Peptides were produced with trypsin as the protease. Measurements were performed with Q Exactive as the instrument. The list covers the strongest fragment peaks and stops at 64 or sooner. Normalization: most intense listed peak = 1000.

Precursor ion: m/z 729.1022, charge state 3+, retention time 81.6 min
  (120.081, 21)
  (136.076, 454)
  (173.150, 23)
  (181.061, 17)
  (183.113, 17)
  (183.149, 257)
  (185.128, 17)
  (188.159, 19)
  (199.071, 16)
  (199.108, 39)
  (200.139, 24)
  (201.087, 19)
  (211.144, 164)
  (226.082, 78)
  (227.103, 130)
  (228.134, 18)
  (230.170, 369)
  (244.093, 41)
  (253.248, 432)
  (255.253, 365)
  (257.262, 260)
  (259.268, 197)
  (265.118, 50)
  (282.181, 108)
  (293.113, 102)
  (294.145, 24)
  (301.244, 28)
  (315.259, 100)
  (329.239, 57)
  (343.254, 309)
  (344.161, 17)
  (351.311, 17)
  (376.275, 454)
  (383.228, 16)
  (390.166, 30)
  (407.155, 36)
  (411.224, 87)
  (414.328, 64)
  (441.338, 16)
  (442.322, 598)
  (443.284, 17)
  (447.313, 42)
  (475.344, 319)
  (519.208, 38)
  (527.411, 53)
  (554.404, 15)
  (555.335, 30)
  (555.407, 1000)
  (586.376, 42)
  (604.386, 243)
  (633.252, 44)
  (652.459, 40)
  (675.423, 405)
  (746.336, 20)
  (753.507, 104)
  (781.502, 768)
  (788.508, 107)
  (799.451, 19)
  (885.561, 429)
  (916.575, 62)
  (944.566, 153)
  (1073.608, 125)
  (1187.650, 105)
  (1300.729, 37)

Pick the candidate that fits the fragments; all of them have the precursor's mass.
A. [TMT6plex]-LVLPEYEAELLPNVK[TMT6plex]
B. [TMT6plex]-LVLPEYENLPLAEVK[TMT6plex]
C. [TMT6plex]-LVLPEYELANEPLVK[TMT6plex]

B fits best.

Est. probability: 99%
Matched peaks: 376.275 -> y1 +K[TMT6plex] | 475.344 -> y2 +V | 604.386 -> y3 +E | 675.423 -> y4 +A | 788.508 -> y5 +L | 885.561 -> y6 +P | 443.284 -> y6++ | 343.254 -> b1 +[TMT6plex]-L | 442.322 -> b2 +V | 555.407 -> b3 +L | 652.459 -> b4 +P | 781.502 -> b5 +E | 944.566 -> b6 +Y | 1073.608 -> b7 +E | 1187.650 -> b8 +N | 1300.729 -> b9 +L | 586.376 -> y3-H2O | 315.259 -> a1 | 414.328 -> a2 | 527.411 -> a3 | 753.507 -> a5 | 916.575 -> a6 | 183.149 -> int. LP-CO | 185.128 -> int. LA | 199.108 -> int. PE-CO | 200.139 -> int. NL-CO | 201.087 -> int. AE | 211.144 -> int. LP | 226.082 -> int. EN-H2O | 227.103 -> int. PE | 228.134 -> int. NL | 244.093 -> int. EN | 265.118 -> int. EY-CO | 282.181 -> int. PLA | 293.113 -> int. EY | 390.166 -> int. PEY | 407.155 -> int. YEN | 411.224 -> int. PLAE | 519.208 -> int. PEYE | 633.252 -> int. PEYEN | 746.336 -> int. PEYENL | 136.076 -> imm Y | 230.170 -> cleaved tag